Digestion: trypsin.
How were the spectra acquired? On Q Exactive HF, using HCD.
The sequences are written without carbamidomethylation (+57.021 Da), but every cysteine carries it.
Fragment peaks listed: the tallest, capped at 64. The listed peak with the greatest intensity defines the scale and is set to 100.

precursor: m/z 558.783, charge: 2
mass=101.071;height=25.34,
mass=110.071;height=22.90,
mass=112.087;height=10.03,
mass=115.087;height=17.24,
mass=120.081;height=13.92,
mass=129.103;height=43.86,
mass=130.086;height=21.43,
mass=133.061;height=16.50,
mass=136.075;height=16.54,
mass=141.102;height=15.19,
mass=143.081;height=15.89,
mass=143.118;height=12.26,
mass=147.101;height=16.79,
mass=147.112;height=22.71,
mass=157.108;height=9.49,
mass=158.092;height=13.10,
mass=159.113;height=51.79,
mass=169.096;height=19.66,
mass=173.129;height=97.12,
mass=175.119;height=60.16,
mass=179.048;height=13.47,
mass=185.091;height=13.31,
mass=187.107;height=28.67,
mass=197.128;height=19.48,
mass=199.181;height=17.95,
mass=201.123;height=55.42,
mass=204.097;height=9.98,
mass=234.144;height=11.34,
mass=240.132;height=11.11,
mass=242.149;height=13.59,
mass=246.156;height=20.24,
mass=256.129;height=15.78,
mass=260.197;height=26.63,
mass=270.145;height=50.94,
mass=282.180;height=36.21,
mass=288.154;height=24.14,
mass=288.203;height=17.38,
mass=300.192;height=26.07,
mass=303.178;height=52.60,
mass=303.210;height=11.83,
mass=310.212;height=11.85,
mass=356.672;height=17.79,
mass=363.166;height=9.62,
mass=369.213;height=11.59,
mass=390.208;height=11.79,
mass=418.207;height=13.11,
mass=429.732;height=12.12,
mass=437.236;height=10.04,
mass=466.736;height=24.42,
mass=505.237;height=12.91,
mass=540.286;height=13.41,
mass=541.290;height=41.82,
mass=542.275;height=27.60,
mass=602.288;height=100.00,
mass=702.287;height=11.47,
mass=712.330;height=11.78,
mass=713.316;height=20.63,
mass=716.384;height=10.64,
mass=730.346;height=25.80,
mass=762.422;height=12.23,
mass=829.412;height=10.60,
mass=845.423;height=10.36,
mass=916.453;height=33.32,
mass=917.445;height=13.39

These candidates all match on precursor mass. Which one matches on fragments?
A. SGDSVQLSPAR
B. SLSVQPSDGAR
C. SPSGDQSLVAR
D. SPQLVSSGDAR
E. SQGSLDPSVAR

Choice B (SLSVQPSDGAR).

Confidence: fairly confident
Peak identities:
  175.119 y1+ +R
  246.156 y2+ +A
  303.178 y3+ +G
  418.207 y4+ +D
  505.237 y5+ +S
  602.288 y6+ +P
  730.346 y7+ +Q
  829.412 y8+ +V
  916.453 y9+ +S
  201.123 b2+ +SL
  288.154 b3+ +S
  157.108 y1-H2O+
  158.092 y1-NH3+
  712.330 y7-H2O+
  713.316 y7-NH3+
  356.672 y7-H2O++
  270.145 b3-H2O+
  369.213 b4-H2O+
  173.129 a2+
  159.113 int(SV-CO)
  169.096 int(SV-H2O)
  185.091 int(PS)
  187.107 int(SV)
  282.180 int(LSV-H2O)
  300.192 int(LSV)
  101.071 imm Q
  112.087 imm R-NH3